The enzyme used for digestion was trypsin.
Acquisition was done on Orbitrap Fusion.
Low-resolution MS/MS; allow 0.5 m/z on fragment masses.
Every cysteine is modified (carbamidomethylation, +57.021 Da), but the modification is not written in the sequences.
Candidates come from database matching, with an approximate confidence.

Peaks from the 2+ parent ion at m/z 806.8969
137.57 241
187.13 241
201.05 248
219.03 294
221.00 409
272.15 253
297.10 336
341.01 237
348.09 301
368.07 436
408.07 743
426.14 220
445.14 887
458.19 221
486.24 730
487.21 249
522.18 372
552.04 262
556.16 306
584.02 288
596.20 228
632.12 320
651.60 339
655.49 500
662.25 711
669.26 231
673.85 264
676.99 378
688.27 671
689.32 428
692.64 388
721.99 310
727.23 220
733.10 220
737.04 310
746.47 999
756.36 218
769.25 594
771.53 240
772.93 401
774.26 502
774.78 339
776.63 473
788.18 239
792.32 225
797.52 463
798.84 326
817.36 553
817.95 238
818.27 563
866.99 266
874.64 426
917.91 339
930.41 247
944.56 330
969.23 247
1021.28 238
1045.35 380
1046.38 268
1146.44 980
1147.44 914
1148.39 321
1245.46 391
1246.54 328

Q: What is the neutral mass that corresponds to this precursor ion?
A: With 1.00728 as the proton mass, (m/z − 1.00728) × 2 = 1611.779 Da.

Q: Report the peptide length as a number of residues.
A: 14 amino acid residues.

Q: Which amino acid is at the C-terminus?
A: Arginine (R).

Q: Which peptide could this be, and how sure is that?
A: YGFVTDIESDTIPR
Assignment confidence: 0.99
Next best: none

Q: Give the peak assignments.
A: 221.00 = b2, 272.15 = y2, 368.07 = b3, 486.24 = y4, 487.21 = y4 iso1, 688.27 = y6, 797.52 = prec-H2O²⁺, 817.36 = y7, 930.41 = y8, 1045.35 = y9, 1046.38 = y9 iso1, 1146.44 = y10, 1245.46 = y11, 1246.54 = y11 iso1

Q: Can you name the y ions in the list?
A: y2, y4, y6, y7, y8, y9, y10 and y11.